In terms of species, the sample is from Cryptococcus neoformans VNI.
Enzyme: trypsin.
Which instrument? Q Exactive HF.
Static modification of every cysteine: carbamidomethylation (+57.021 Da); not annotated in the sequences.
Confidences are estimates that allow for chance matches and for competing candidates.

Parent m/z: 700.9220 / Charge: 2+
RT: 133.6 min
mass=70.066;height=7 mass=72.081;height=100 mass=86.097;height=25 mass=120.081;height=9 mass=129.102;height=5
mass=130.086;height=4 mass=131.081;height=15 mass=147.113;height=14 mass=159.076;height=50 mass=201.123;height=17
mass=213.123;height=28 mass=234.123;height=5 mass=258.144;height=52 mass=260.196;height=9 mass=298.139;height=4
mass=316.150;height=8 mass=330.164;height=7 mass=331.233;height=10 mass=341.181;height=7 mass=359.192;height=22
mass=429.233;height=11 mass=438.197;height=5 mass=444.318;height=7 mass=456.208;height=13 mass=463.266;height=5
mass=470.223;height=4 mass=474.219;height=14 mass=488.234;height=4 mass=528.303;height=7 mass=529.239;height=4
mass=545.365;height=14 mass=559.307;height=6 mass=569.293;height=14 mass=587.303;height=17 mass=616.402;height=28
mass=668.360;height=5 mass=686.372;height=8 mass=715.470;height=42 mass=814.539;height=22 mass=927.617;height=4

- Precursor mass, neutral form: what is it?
  1399.829 Da [(m/z − 1.00728) × 2].

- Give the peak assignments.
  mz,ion
72.081,imm. V
86.097,imm. L/I
129.102,y1-H2O
130.086,y1-NH3
131.081,a2
147.113,y1
159.076,b2
201.123,int(VT)
258.144,b3
260.196,y2
298.139,int(VTD-H2O)
316.150,int(VTD)
330.164,int(TDL)
331.233,y3
341.181,b4-H2O
359.192,b4
429.233,int(VTDL)
444.318,y4
456.208,b5-H2O
474.219,b5
545.365,y5
559.307,a6
569.293,b6-H2O
587.303,b6
616.402,y6
668.360,b7-H2O
686.372,b7
715.470,y7
814.539,y8
927.617,y9

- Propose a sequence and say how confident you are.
  SAVTDLVVATLALK - very high